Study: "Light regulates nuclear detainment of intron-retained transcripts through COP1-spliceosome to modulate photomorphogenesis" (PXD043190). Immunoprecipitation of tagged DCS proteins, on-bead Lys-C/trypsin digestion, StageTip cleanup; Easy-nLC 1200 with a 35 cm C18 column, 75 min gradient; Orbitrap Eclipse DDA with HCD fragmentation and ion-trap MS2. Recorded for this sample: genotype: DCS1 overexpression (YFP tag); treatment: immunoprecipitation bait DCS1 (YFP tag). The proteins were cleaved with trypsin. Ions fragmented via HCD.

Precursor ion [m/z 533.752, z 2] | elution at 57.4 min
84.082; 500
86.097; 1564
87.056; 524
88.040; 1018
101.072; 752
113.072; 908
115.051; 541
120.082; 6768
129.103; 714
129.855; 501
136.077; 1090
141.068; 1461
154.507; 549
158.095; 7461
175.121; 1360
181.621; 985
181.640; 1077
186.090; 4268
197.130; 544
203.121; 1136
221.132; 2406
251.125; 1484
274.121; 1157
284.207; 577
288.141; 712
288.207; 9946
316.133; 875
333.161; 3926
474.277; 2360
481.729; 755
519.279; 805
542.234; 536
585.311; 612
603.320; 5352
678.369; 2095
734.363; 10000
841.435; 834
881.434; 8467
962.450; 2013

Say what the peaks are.
immonium L/I 86.10, a1+ 87.06, immonium D 88.04, immonium F 120.08, a2+ 158.10, y1+ 175.12, b2+ 186.09, y2+ 288.21, b3-NH3+ 316.13, b3+ 333.16, y4+ 474.28, y5-H2O+ 585.31, y5+ 603.32, y6+ 734.36, y7+ 881.43

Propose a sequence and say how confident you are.
* NAFMEADLR - 0.99

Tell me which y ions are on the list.
y1, y2, y4, y5, y6 and y7.

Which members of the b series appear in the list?
b2 and b3.